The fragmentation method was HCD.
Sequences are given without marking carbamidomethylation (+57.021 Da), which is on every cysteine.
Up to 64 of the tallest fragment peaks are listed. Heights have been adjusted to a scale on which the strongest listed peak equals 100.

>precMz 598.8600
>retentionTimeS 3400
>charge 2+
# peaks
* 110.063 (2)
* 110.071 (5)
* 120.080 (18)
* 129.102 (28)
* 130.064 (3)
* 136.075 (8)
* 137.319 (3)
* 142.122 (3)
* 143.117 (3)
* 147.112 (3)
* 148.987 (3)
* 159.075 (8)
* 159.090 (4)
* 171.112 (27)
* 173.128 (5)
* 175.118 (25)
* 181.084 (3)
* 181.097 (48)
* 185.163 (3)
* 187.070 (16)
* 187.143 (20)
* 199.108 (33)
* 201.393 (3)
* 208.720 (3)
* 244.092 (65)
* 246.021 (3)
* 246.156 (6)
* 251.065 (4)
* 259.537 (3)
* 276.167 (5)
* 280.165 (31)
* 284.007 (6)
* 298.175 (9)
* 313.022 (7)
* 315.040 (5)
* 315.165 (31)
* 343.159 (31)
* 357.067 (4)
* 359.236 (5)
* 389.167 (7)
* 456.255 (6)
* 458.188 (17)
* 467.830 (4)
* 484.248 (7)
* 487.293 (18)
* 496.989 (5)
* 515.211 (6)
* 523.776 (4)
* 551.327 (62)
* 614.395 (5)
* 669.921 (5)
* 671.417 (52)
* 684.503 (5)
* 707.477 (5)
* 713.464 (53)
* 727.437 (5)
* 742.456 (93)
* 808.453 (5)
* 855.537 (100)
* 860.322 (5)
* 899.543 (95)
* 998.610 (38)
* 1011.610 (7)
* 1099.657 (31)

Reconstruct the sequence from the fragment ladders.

Precursor neutral mass is 1195.705 Da (m/z 598.8600, charge state 2+).

y ions: C-terminus first, starting mass water plus a proton (19.018):
y1 175.118: +156.100 = R
y2 246.156: +71.038 = A
y3 359.236: +113.080 = L/I
y4 487.293: +128.057 = Q
y6 713.464: +226.171 = tentatively L/I + L/I
y7 899.543: +186.079 = W
y8 998.610: +99.067 = V
y9 1099.657: +101.047 = T
MH+ minus the last y ion: 97.06 = P

b-ion series, N-terminus onward, starting at 1.007 (a proton):
b2 199.108: +198.101 = a gap that could be P + T
b3 298.175: +99.067 = V
b4 484.248: +186.073 = W

Partial sequence: PTVW<226.171>QLAR. Mass does not tell L from I, so L stands for either.

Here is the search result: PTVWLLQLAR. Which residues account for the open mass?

226.171 Da is LL, whose residues add up to 226.168.
Its calculated mass is 1195.708 Da, and the precursor gives 1195.705.

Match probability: 99%
Fragment assignments: 175.118 y1 | 246.156 y2 | 359.236 y3 | 487.293 y4 | 713.464 y6 | 899.543 y7 | 998.610 y8 | 1099.657 y9 | 199.108 b2 | 298.175 b3 | 484.248 b4 | 181.097 b2-H2O | 280.165 b3-H2O | 171.112 a2 | 456.255 a4 | 159.090 Imm-W